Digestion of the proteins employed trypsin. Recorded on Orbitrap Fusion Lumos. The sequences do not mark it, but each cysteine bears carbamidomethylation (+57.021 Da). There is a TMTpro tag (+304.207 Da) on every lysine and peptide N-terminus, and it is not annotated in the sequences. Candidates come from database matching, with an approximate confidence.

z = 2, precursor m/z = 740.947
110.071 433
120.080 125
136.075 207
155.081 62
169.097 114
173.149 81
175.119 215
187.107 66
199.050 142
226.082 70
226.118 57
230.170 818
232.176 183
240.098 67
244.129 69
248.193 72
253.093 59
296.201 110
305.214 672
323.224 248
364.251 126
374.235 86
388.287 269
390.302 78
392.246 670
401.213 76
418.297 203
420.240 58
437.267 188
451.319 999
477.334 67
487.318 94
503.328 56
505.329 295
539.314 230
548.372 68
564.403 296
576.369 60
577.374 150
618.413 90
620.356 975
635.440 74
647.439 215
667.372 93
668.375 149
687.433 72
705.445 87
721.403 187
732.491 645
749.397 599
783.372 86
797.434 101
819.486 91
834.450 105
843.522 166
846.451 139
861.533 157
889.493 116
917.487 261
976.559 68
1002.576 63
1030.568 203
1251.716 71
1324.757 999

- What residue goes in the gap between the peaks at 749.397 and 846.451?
  Measured gap 97.054 versus residue mass 97.053: a match to proline (P).

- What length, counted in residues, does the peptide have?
  The peptide is 8 residues long.

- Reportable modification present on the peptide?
  No reportable modification.

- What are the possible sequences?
  SLDEPALK (99%)

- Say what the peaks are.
  451.319 y1, 564.403 y2, 635.440 y3, 732.491 y4, 861.533 y5, 976.559 y6, 392.246 b1, 505.329 b2, 620.356 b3, 749.397 b4, 846.451 b5, 917.487 b6, 1030.568 b7, 618.413 y3-NH3, 843.522 y5-H2O, 487.318 b2-H2O, 364.251 a1, 477.334 a2, 721.403 a4, 889.493 a6, 1002.576 a7, 169.097 PA internal, 305.214 cleaved tag

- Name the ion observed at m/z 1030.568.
  Ion: b7. m/z: 1030.568. Corresponds to the first 7 residues (SLDEPAL), charge 1+.

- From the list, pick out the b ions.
  b1, b2, b3, b4, b5, b6 and b7.

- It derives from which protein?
  Mediator of RNA polymerase II transcription subunit 16 (Med16, Q6PGF3), residues 400 to 407.

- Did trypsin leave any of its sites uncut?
  Missed cleavages: none.